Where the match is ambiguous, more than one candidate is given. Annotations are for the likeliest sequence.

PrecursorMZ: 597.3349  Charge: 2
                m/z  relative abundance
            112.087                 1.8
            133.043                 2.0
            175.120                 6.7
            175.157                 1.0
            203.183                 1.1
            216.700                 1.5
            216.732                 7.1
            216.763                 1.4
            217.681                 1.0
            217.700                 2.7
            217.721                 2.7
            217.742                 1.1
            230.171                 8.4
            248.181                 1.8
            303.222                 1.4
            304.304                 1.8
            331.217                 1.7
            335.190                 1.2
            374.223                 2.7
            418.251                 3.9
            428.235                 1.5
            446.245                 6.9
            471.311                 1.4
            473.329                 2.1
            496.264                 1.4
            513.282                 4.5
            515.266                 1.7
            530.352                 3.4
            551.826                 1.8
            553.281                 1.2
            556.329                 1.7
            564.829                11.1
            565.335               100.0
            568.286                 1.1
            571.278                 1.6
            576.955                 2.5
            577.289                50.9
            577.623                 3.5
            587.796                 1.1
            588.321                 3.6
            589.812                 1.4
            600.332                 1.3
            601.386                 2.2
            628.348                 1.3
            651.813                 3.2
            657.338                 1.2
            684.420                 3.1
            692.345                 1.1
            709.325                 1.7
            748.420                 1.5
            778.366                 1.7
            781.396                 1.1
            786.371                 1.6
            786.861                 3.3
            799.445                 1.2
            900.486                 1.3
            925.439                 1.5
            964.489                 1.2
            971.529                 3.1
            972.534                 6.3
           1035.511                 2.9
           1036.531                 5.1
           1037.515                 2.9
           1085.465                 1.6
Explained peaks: 473.329 -> y2 | 530.352 -> y3 | 601.386 -> y4 | 748.420 -> y5 | 331.217 -> b1 | 446.245 -> b2 | 684.420 -> y5-64 | 799.445 -> y6-64 | 428.235 -> b2-18 | 657.338 -> b5-64 | 303.222 -> a1 | 418.251 -> a2 | 565.335 -> precursor-64^2 | 588.321 -> precursor-18^2 | 230.171 -> cleaved tag
Possible sequences: {"(tmt)-TDM(ox)AGPK(tmt)": "90%"}
PTMs: a TMT 6/10/11-plex tag on the N-terminus, oxidation on M3 and a TMT 6/10/11-plex tag on K7; Chemical formula: C45[13C]8H90N10[15N]2O16S; Monoisotopic mass: 1192.6528 Da; Error: +2.1 ppm; Bonds covered: 5 of 6; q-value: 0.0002; Observed mass: 1192.655 Da; Order taken from the database: P6-K7

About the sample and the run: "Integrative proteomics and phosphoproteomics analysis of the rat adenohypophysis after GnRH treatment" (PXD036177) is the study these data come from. The sample originates from Rattus norvegicus. Recorded for this sample: material: adenohypophysis; multiplexed conditions: negative control and GnRH (gonadorelin) treated. Proteins were cut into peptides with trypsin. Instrument: Q Exactive HF (fragmentation by HCD).